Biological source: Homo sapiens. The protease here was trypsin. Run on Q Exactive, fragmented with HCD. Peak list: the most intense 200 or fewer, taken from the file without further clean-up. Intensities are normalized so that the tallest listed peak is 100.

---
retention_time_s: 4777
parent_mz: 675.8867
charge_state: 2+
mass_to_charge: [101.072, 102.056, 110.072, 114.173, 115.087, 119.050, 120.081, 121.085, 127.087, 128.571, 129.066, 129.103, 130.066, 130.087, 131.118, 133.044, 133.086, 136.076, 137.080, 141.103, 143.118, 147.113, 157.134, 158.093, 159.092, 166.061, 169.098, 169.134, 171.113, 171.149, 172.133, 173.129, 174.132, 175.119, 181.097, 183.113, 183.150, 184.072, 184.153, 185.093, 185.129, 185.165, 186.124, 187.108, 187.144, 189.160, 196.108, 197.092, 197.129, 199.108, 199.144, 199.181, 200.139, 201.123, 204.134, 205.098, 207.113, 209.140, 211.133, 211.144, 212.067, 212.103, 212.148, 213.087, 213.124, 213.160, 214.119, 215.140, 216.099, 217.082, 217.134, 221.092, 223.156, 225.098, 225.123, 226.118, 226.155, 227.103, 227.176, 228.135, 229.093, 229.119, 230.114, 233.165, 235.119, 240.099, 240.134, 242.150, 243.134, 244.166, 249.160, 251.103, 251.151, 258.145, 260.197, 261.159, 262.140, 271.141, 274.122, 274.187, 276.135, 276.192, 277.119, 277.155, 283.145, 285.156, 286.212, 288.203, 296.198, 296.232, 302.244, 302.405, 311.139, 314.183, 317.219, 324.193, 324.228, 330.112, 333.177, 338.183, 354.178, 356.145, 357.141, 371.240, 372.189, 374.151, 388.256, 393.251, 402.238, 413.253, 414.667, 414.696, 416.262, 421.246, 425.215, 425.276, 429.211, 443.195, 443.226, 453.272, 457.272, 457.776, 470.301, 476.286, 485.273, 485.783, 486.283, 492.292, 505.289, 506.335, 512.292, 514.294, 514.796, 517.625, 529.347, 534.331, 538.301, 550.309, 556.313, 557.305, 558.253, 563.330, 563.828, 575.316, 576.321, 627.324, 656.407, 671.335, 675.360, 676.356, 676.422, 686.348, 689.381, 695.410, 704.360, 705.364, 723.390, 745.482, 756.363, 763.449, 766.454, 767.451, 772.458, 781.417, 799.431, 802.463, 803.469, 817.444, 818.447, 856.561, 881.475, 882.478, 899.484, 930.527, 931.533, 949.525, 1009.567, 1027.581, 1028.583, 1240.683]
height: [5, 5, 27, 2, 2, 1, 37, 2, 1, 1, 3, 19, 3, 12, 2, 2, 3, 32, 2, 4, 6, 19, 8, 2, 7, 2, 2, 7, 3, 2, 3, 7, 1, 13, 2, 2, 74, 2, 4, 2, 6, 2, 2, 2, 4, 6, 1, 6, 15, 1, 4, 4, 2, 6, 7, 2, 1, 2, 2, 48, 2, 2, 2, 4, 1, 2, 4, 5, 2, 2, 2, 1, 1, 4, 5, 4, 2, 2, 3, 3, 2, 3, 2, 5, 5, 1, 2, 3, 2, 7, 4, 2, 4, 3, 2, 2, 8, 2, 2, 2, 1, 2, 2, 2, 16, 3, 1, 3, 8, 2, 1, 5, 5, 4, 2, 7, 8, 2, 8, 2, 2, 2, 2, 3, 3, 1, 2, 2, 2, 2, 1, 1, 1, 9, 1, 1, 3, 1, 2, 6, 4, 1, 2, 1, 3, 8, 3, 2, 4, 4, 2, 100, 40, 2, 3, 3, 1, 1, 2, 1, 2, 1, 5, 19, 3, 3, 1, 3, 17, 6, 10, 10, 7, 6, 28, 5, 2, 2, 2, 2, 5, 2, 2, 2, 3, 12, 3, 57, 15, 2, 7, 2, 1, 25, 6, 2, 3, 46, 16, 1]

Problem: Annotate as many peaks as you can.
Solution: 147.113 [y1], 262.140 [y2], 333.177 [y3], 575.316 [y4], 704.360 [y5], 817.444 [y6], 930.527 [y7], 1027.581 [y8], 514.294 [y8 2+], 563.828 [y9 2+], 225.123 [b2], 324.193 [b3], 421.246 [b4], 534.331 [b5], 129.103 [y1-H2O], 130.087 [y1-NH3], 557.305 [y4-H2O], 686.348 [y5-H2O], 799.431 [y6-H2O], 1009.567 [y8-H2O], 505.289 [y8-H2O 2+], 207.113 [b2-H2O], 197.129 [a2], 296.198 [a3], 393.251 [a4], 506.335 [a5], 183.150 [PL-CO internal], 185.165 [IV-CO internal], 199.181 [LL-CO internal], 211.144 [PL internal], 213.160 [IV internal], 215.140 [LE-CO internal], 227.176 [LL internal], 243.134 [LE internal], 314.183 [K(+114.04)A internal], 324.228 [PLL internal], 354.178 [EK(+114.04)-H2O internal], 372.189 [EK(+114.04) internal], 425.215 [EK(+114.04)A-H2O internal], 429.211 [K(+114.04)AD internal], 443.226 [EK(+114.04)A internal], 453.272 [PLLE internal], 485.273 [LEK(+114.04) internal], 556.313 [LEK(+114.04)A internal], 558.253 [EK(+114.04)AD internal], 695.410 [PLLEK(+114.04) internal], 101.072 [Q immonium], 102.056 [E immonium], 184.153 [PL-CO internal 13C], 212.148 [PL internal 13C], 514.796 [y8 2+ 13C], 576.321 [y4 13C], 705.364 [y5 13C], 818.447 [y6 13C], 931.533 [y7 13C], 1028.583 [y8 13C]

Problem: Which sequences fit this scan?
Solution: (-17.03)-QIVPLLEK(+114.04)ADK (0.99)

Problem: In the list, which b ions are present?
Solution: b2, b3, b4 and b5.